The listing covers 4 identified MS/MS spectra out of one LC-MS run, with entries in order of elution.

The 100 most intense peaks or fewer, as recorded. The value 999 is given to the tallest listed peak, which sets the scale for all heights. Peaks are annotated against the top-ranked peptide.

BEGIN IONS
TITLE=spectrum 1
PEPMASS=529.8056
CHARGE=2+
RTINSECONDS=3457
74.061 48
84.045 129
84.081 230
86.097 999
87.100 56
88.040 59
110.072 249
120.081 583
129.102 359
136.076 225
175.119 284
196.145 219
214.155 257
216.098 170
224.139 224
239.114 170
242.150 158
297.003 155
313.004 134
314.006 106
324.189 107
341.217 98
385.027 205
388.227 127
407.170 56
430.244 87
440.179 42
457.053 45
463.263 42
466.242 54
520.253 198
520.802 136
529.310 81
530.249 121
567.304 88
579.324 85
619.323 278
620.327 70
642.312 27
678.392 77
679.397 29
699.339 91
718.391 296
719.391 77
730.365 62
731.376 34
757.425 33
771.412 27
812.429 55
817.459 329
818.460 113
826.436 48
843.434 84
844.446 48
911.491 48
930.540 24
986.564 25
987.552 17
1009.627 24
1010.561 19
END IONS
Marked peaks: 175.119 (y1), 407.170 (y3), 520.253 (y4), 619.323 (y5), 718.391 (y6), 817.459 (y7), 930.540 (y8), 242.150 (b2), 341.217 (b3), 224.139 (b2-H2O), 324.189 (b3-NH3), 214.155 (a2), 520.802 (precursor-H2O++), 84.045 (imm(E-H2O)), 86.097 (imm(L/I)), 87.100 (imm(L/I) isotope), 620.327 (y5 isotope), 719.391 (y6 isotope), 818.460 (y7 isotope)
Peptide: QLVVVLCER
ID confidence: firm
Modified residues: none
Elemental formula: C46H83N13O13S
Share of listed intensity explained: 47%
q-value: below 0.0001
Species: Mus musculus
Observed mass: 1057.597 Da

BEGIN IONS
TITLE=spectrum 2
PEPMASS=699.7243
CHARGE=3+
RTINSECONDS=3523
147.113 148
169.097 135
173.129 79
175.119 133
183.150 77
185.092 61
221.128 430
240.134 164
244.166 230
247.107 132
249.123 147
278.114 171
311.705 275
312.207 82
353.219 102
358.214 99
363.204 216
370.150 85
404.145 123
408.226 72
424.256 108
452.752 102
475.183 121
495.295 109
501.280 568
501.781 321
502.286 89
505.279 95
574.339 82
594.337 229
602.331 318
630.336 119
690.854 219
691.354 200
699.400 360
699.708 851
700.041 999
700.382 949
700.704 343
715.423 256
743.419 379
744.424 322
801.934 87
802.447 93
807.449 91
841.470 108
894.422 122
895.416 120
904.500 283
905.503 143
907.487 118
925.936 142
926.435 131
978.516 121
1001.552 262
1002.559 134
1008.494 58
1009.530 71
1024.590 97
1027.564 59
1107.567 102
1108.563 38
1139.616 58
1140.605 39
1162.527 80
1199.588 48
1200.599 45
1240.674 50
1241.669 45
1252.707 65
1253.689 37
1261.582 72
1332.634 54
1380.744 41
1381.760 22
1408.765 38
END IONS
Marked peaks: 175.119 (y1), 594.337 (y6), 807.449 (y9), 904.500 (y10), 452.752 (y10++), 1001.552 (y11), 501.280 (y11++), 1240.674 (y14), 1408.765 (y16), 801.934 (y18++), 240.134 (b3), 353.219 (b4), 424.256 (b5), 495.295 (b6), 574.339 (b7-H2O), 363.204 (int(APPP)), 408.226 (int(PAPAA)), 505.279 (int(PPAPAA)), 501.781 (y11++ isotope), 502.286 (y11++ 2nd isotope), 905.503 (y10 isotope), 1002.559 (y11 isotope), 1241.669 (y14 isotope)
Peptide: AAPLAAPPPAPAAPPAAAPPAGPR
ID confidence: good
Modified residues: none
Elemental formula: C97H153N27O25
Share of listed intensity explained: 27%
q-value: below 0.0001
Species: Mus musculus
Observed mass: 2096.151 Da

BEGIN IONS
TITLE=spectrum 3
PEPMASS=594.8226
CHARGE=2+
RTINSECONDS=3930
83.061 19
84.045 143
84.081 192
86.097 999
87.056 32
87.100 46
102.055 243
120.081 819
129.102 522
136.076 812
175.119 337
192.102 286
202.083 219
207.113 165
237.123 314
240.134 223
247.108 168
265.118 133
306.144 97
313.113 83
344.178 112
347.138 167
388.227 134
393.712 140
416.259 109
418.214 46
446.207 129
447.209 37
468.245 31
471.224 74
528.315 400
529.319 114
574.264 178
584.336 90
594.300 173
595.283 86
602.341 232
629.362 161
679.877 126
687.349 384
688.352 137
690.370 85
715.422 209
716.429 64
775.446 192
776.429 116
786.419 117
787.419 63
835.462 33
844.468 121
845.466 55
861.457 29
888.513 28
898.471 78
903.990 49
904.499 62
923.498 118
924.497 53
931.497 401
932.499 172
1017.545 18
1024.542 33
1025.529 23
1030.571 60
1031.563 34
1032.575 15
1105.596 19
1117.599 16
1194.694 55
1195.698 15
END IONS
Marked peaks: 175.119 (y1), 416.259 (y3), 602.341 (y4), 715.422 (y5), 844.468 (y6), 931.497 (y7), 1030.571 (y8), 1117.599 (y9), 240.134 (b3-H2O), 84.045 (imm(E-H2O)), 86.097 (imm(L/I)), 102.055 (imm(E)), 87.100 (imm(L/I) isotope), 716.429 (y5 isotope), 845.466 (y6 isotope), 932.499 (y7 isotope)
Peptide: ASVSELWQLR
ID confidence: firm
Modified residues: none
Elemental formula: C53H85N15O16
Share of listed intensity explained: 31%
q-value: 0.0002
Species: Mus musculus
Observed mass: 1187.631 Da

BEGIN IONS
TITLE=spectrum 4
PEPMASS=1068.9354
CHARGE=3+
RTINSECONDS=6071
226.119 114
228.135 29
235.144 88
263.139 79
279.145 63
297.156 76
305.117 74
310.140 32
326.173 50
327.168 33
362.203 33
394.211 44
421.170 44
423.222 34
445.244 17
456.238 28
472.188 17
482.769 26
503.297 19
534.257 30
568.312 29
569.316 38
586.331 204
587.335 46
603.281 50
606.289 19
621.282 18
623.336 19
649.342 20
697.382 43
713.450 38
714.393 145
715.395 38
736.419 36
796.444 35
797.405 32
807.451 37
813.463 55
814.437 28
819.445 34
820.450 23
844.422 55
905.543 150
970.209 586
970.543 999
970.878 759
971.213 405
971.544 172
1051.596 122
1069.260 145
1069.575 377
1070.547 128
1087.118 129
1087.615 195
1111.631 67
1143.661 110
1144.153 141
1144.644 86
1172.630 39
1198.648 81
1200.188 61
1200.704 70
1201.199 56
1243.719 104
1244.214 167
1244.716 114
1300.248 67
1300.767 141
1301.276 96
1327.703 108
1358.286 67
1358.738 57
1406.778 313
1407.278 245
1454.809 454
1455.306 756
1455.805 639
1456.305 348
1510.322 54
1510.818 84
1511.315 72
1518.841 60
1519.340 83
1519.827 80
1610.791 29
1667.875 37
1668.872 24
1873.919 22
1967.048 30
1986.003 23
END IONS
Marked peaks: 796.444 (y7), 482.769 (y9++), 905.543 (y18++), 1051.596 (y20++), 1087.118 (y21++), 1143.661 (y22++), 1200.188 (y23++), 1243.719 (y24++), 1300.248 (y25++), 1454.809 (y28++), 1518.841 (y29++), 297.156 (b3), 394.211 (b4), 606.289 (b6), 1510.322 (y29-NH3++), 279.145 (b3-H2O), 226.119 (int(GPA)), 310.140 (int(PPD)), 326.173 (int(PDL)), 423.222 (int(PPDL)), 1087.615 (y21++ isotope), 1144.153 (y22++ isotope), 1244.214 (y24++ isotope), 1244.716 (y24++ 2nd isotope), 1455.306 (y28++ isotope), 1455.805 (y28++ 2nd isotope), 1456.305 (y28++ 3rd isotope), 1510.818 (y29-NH3++ isotope), 1511.315 (y29-NH3++ 2nd isotope), 1519.340 (y29++ isotope)
Peptide: APQPPDLSLLAYEPLGPALLLAPAPAPAERR
ID confidence: good
Modified residues: none
Elemental formula: C148H238N38O41
Share of listed intensity explained: 40%
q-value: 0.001
Observed mass: 3203.784 Da

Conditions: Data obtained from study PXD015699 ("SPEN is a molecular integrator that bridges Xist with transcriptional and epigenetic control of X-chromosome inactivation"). Sample species: Mus musculus. The sample: material: nuclear extract; extract: GFP-trap immunoprecipitate. The peptides result from digestion with trypsin. The peptide ions were fragmented by HCD; the mass spectrometer was Q Exactive HF-X.